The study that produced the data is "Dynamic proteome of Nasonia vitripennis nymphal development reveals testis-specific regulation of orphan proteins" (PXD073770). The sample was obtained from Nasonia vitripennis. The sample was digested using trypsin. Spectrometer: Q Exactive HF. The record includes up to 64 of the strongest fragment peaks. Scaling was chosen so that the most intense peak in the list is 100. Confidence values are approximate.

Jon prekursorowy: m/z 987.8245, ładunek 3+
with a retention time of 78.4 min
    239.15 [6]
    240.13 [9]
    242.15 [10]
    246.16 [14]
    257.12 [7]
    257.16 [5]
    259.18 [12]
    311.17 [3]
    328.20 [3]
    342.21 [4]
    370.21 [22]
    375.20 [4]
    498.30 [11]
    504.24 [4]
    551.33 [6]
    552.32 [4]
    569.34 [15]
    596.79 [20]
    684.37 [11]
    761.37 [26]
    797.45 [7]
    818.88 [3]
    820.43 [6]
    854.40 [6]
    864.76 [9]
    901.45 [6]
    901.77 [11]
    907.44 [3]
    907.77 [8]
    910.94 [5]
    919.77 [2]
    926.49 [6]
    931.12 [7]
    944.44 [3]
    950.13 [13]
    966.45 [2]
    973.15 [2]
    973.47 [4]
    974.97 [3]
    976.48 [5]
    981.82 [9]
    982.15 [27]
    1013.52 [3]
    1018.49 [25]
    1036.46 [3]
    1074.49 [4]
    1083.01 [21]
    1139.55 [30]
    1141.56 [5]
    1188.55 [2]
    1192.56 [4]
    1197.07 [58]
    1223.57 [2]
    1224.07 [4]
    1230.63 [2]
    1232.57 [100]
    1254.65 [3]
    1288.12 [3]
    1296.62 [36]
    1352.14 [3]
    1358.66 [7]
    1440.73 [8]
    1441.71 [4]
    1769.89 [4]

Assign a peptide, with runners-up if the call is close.
LGAQKADLESQLADITDRFQQEEEAR
Reliability: confident, 99%

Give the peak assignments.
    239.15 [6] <?>
    240.13 [9] <?>
    242.15 [10] <b3>
    246.16 [14] <y2>
    257.12 [7] <internal QQ>
    257.16 [5] <internal QK>
    259.18 [12] <?>
    311.17 [3] <?>
    328.20 [3] <internal AQK>
    342.21 [4] <a4>
    370.21 [22] <b4>
    375.20 [4] <y3>
    498.30 [11] <b5>
    504.24 [4] <y4>
    551.33 [6] <b6-H2O>
    552.32 [4] <?>
    569.34 [15] <b6>
    596.79 [20] <y9 2+>
    684.37 [11] <b7>
    761.37 [26] <y12 2+>
    797.45 [7] <b8>
    818.88 [3] <y13 2+>
    820.43 [6] <?>
    854.40 [6] <y14 2+>
    864.76 [9] <?>
    901.45 [6] <?>
    901.77 [11] <?>
    907.44 [3] <y23 3+>
    907.77 [8] <y23 3+ isotope>
    910.94 [5] <y15 2+>
    919.77 [2] <?>
    926.49 [6] <b9>
    931.12 [7] <y24 3+>
    944.44 [3] <?>
    950.13 [13] <y25 3+>
    966.45 [2] <y16-NH3 2+>
    973.15 [2] <?>
    973.47 [4] <?>
    974.97 [3] <y16 2+>
    976.48 [5] <?>
    981.82 [9] <prec-H2O 3+>
    982.15 [27] <prec-NH3 3+>
    1013.52 [3] <b10>
    1018.49 [25] <y17 2+>
    1036.46 [3] <y8>
    1074.49 [4] <y18-NH3 2+>
    1083.01 [21] <y18 2+>
    1139.55 [30] <y19 2+>
    1141.56 [5] <?>
    1188.55 [2] <y20-NH3 2+>
    1192.56 [4] <y9>
    1197.07 [58] <y20 2+>
    1223.57 [2] <y21-H2O 2+>
    1224.07 [4] <y21-NH3 2+>
    1230.63 [2] <?>
    1232.57 [100] <y21 2+>
    1254.65 [3] <?>
    1288.12 [3] <y22-NH3 2+>
    1296.62 [36] <y22 2+>
    1352.14 [3] <y23-NH3 2+>
    1358.66 [7] <b24 2+>
    1440.73 [8] <b14>
    1441.71 [4] <?>
    1769.89 [4] <b17>